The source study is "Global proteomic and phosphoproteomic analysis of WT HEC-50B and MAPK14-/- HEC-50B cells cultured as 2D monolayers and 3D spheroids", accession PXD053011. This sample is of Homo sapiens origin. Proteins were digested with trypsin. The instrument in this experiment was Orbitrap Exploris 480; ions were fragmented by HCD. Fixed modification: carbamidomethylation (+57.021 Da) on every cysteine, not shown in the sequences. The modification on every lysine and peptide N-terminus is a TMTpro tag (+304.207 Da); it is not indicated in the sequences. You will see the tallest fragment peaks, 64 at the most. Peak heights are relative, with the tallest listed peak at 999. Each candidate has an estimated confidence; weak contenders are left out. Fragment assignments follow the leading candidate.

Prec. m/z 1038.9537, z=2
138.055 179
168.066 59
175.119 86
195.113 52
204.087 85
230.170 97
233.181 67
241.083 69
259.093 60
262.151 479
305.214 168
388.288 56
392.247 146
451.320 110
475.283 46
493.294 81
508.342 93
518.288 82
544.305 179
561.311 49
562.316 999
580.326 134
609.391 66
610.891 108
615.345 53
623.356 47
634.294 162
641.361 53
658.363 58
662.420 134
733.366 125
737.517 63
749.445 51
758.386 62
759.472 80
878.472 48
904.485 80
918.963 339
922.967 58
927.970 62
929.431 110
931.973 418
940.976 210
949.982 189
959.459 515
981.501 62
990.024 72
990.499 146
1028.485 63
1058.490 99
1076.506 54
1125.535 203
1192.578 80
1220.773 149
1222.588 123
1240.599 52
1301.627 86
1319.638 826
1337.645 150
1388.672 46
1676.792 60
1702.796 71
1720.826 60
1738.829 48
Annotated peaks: 175.119 [y1 +R] | 262.151 [y2 +S] | 634.294 [y5 +WAD] | 733.366 [y6 +V] | 959.459 [y8 +PE] | 392.247 [b1 +S] | 493.294 [b2 +T] | 1028.485 [y9-H3PO4] | 1125.535 [y10-H3PO4] | 1222.588 [y11-H3PO4] | 1319.638 [y12-H3PO4] | 475.283 [b2-H2O] | 562.316 [b3-H3PO4] | 195.113 [int(PP)] | 305.214 [tag ion]
ID: STS[Phospho]PPPS[Phospho]PEVWADSR [firm, 99%]
Modifications: phosphorylation on S3 and phosphorylation on S7
Formula: C78[13C]7H132N20[15N]2O34P2
Mass error: +0.1 ppm
Bonds covered: 7 of 14
Protein: Dematin (DMTN, Q08495)
Location: 90-104
Protein's organism: Homo sapiens
Residues whose order the peaks leave open: S3-S7, P8-E9, W11-D13